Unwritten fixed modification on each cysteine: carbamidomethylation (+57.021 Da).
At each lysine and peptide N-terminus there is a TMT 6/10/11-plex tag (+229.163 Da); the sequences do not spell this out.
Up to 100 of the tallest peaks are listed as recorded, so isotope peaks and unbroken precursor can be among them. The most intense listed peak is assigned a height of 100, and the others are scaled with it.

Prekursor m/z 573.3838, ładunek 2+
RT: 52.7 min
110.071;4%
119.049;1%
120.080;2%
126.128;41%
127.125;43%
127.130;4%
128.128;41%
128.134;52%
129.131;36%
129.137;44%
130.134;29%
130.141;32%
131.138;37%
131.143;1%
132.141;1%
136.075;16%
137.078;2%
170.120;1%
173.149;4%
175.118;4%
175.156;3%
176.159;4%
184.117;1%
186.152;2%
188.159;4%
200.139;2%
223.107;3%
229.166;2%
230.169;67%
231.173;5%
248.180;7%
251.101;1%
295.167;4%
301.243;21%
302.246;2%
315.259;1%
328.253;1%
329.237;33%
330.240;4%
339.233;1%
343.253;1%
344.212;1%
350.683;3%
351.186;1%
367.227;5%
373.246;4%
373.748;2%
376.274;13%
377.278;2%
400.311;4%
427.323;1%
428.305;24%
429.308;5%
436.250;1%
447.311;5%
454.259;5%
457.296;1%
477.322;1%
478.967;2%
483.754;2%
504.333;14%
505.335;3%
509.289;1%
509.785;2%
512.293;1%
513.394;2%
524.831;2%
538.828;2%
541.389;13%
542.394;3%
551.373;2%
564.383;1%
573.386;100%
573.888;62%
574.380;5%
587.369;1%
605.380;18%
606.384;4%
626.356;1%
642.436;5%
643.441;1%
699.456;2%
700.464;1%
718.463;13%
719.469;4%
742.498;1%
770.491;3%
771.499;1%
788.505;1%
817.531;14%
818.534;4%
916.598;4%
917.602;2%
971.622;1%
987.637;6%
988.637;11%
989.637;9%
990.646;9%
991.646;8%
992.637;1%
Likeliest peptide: VVLTGAK [secure]
Modified residues: only the fixed ones
Precursor error: -4.8 ppm
Observed mass: 1144.753 Da
Stretches of unproven order: none
Peak labels:
126.128 → tag reporter
127.125 → tag reporter
127.130 → tag reporter
128.128 → tag reporter
128.134 → tag reporter
129.131 → tag reporter
129.137 → tag reporter
130.134 → tag reporter
130.141 → tag reporter
131.138 → tag reporter
131.143 → tag reporter
132.141 → tag reporter isotope
230.169 → intact tag
231.173 → intact tag isotope
301.243 → a1
302.246 → a1 isotope
329.237 → b1
330.240 → b1 isotope
376.274 → y1
377.278 → y1 isotope
400.311 → a2
428.305 → b2
429.308 → b2 isotope
447.311 → y2
504.333 → y3
505.335 → y3 isotope
513.394 → a3
541.389 → b3
542.394 → b3 isotope
564.383 → p-18(2+)
573.386 → p(2+)
573.888 → p(2+) isotope
587.369 → y4-18
605.380 → y4
606.384 → y4 isotope
642.436 → b4
643.441 → b4 isotope
699.456 → b5
700.464 → b5 isotope
718.463 → y5
719.469 → y5 isotope
742.498 → a6
770.491 → b6
771.499 → b6 isotope
817.531 → y6
818.534 → y6 isotope

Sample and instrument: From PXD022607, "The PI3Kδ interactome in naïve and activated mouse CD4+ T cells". Sample from Mus musculus. Recorded for this sample: material: CD4+ T cell blasts; extract: streptavidin affinity purification; mixed: p110δ-AviTag vs control pull-down, unstimulated vs TCR-stimulated. Protein cleavage by trypsin. Instrument: Q Exactive Plus (fragmentation by HCD).